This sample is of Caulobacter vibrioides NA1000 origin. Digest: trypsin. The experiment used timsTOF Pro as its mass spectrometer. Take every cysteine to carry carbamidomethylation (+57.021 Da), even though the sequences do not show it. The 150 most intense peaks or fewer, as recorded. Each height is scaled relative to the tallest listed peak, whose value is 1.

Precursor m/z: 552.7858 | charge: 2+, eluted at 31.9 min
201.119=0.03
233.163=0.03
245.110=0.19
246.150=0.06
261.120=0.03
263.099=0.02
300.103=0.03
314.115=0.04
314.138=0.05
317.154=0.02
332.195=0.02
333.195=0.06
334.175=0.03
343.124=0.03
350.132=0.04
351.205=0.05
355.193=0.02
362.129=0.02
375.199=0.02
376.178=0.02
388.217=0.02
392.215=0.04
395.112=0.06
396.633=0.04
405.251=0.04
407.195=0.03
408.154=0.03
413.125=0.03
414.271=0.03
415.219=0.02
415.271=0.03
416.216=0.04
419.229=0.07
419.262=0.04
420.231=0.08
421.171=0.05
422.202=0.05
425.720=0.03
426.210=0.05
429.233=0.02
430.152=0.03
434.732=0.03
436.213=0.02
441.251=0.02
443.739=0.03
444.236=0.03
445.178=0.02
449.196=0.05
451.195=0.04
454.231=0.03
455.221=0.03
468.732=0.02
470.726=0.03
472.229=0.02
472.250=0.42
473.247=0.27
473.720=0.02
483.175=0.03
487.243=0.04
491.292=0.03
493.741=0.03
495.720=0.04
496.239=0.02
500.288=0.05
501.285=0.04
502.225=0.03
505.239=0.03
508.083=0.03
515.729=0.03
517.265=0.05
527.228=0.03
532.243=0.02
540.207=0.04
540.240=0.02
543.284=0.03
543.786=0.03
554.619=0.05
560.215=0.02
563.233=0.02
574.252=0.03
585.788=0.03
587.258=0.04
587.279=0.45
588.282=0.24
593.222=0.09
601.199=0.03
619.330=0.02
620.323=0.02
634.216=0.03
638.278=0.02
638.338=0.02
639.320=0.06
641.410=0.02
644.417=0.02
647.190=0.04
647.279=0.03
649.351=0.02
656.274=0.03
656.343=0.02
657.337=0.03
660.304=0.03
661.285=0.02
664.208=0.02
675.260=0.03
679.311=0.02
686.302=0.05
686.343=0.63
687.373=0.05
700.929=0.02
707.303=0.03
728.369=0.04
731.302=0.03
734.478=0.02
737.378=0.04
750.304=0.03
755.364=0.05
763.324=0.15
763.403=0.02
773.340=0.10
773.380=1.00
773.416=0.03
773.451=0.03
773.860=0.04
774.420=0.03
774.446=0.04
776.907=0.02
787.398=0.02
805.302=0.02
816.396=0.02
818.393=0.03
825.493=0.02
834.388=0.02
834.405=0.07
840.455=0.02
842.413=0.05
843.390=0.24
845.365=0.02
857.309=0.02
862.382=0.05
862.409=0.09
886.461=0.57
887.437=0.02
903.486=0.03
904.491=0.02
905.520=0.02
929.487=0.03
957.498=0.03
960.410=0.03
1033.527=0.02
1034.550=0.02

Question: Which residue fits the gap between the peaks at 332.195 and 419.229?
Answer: Peak-to-peak difference 87.034; matches serine (S), residue mass 87.032.

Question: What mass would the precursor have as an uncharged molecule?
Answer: By the relation M = (m/z − 1.00728) × 2, M is 1103.557 Da.

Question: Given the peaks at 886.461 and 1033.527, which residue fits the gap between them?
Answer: The spacing comes out at 147.066. That corresponds to phenylalanine (F), residue mass 147.068.

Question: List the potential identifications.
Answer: AFLSVDPEAR, firm, 99%

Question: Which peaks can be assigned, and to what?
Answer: y3 375.199; y4 472.250; y5 587.279; y6 686.343; y7 773.380; y8 886.461; y8(2+) 443.739; y9 1033.527; y9(2+) 517.265; b3 332.195; b4 419.229; y4-H2O 454.231; y4-NH3 455.221; y7-H2O 755.364; y8-H2O(2+) 434.732; b5-H2O 500.288; LSVD internal 415.219; y8(2+) iso1 444.236; y5 iso1 588.282

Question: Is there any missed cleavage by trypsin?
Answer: No.